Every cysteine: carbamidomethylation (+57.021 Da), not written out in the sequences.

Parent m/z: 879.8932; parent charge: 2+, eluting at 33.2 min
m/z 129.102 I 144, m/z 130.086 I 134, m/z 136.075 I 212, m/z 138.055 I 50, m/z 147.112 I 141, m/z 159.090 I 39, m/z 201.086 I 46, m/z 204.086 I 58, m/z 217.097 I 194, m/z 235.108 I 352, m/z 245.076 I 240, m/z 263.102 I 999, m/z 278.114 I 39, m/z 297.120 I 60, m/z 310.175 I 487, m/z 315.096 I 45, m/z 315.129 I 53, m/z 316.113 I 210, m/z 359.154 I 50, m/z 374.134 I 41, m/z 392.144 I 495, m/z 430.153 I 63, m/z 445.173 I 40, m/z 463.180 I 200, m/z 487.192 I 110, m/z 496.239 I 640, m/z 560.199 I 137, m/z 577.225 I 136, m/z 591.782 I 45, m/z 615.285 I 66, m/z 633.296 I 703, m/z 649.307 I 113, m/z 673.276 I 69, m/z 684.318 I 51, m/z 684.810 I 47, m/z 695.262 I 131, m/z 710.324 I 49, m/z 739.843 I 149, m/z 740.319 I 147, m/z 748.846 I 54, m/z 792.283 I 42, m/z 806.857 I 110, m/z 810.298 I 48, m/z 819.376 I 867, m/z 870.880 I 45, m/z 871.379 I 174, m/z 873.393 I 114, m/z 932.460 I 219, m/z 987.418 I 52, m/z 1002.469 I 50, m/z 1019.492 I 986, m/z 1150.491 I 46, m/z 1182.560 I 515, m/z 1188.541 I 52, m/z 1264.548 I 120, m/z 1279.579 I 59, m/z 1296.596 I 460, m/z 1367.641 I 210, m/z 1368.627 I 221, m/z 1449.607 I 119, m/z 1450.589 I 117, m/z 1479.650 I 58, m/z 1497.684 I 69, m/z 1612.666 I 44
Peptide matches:
1. FDEANYSIWHGEYK: almost certain, 99%
Mods: none
Chemical formula: C82H107N19O25
Monoisotopic mass: 1757.7686 Da
Precursor error: +1.9 ppm
Backbone bonds with an ion: 11 of 13
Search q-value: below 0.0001
Protein match: Elongation factor 1-gamma (NEZAVI_LOCUS11495, A0A9P0MRW8)
Residues: 301-314
Species: Nezara viridula
Order taken from the database: F1-D2, G11-E12
Annotated peaks:
* 129.102 = y1-18
* 130.086 = y1-17
* 136.075 = imm(Y)
* 147.112 = y1
* 159.090 = imm(W)
* 201.086 = EA internal
* 235.108 = a2
* 245.076 = DE internal
* 263.102 = b2
* 278.114 = NY internal
* 297.120 = EAN-18 internal
* 310.175 = y2
* 315.129 = EAN internal
* 316.113 = DEA internal
* 374.134 = b3-18
* 392.144 = b3
* 430.153 = DEAN internal
* 445.173 = b4-18
* 463.180 = b4
* 487.192 = HGEY internal
* 496.239 = y4
* 560.199 = b5-17
* 577.225 = b5
* 591.782 = y9^2
* 615.285 = y5-18
* 633.296 = y5
* 684.318 = y11^2
* 739.843 = y12-18^2
* 748.846 = y12^2
* 810.298 = b7-17
* 819.376 = y6
* 870.880 = precursor-18^2
* 871.379 = precursor-17^2
* 932.460 = y7
* 1002.469 = y8-17
* 1019.492 = y8
* 1182.560 = y9
* 1279.579 = y10-17
* 1296.596 = y10
* 1367.641 = y11
* 1449.607 = b12
* 1479.650 = y12-17
* 1612.666 = b13

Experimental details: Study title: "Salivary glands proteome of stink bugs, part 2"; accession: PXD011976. Sample organism: Nezara viridula. Recorded for this sample: material: salivary glands; sex and stage: mature female; extract: soluble protein extract, trypsin digest. Proteins were cut into peptides with trypsin. The instrument in this experiment was Q Exactive Plus.